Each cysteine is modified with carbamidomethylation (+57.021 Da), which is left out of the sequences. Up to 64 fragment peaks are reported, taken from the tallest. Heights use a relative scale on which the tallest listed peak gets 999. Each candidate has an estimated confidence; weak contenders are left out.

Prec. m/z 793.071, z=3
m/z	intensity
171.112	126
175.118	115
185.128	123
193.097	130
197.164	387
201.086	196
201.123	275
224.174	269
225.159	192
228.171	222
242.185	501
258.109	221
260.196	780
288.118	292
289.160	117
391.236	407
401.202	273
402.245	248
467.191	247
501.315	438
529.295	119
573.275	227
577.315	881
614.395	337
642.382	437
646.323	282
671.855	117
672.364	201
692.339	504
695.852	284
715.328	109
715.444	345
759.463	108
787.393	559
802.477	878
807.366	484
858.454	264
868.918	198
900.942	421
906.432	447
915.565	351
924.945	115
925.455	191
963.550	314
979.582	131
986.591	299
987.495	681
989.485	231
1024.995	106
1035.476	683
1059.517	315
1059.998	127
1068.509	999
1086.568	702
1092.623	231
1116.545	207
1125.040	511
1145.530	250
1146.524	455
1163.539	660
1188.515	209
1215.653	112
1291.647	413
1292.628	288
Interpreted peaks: internal AE = 201.086 | internal LS = 201.123 | b2-H2O = 224.174 | b2-NH3 = 225.159 | internal VK = 228.171 | b2 = 242.185 | internal QE = 258.109 | y2 = 260.196 | internal SAE = 288.118 | y4 2+ = 289.160 | y3 = 391.236 | internal LSAE = 401.202 | b5 = 529.295 | y4 = 577.315 | b6 = 642.382 | y10 2+ = 646.323 | b12 2+ = 671.855 | y5 = 692.339 | y11 2+ = 695.852 | p-NH3 3+ = 787.393 | y6 = 807.366 | b8 = 858.454 | b16 2+ = 900.942 | y7 = 906.432 | y15 2+ = 924.945 | y15 2+ isotope = 925.455 | b9 = 987.495 | y16 2+ = 989.485 | y17 2+ = 1024.995 | y8 = 1035.476 | b18 2+ = 1059.517 | y18-NH3 2+ = 1059.998 | y18 2+ = 1068.509 | b10 = 1086.568 | y19-NH3 2+ = 1116.545 | y19 2+ = 1125.040 | y9-H2O = 1145.530 | y9-NH3 = 1146.524 | y9 = 1163.539 | y10 = 1291.647
Likeliest peptide: KLSAEISEEVKQEVDDWMLK
Posterior probability: 99%
Runners-up: none in contention
PTMs: none | Elemental formula: C104H169N25O36S | Calculated mass: 2376.1883 Da | Observed mass: 2376.191 Da | Residues the ladder does not order: S7-E8, L19-K20
Looks chimeric with: KPLVIIAEDIDGEALSTLVLNR [z=3] - y1 = 175.118 | y3 = 402.245 | y4 = 501.315 | y5 = 614.395 | y6 = 715.444 | y7 = 802.477 | y8 = 915.565 | b9 = 979.582 | y9 = 986.591

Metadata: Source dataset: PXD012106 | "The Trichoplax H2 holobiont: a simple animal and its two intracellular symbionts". The material is from Trichoplax sp. H2. Cleaved with trypsin. Setup: Q Exactive, HCD.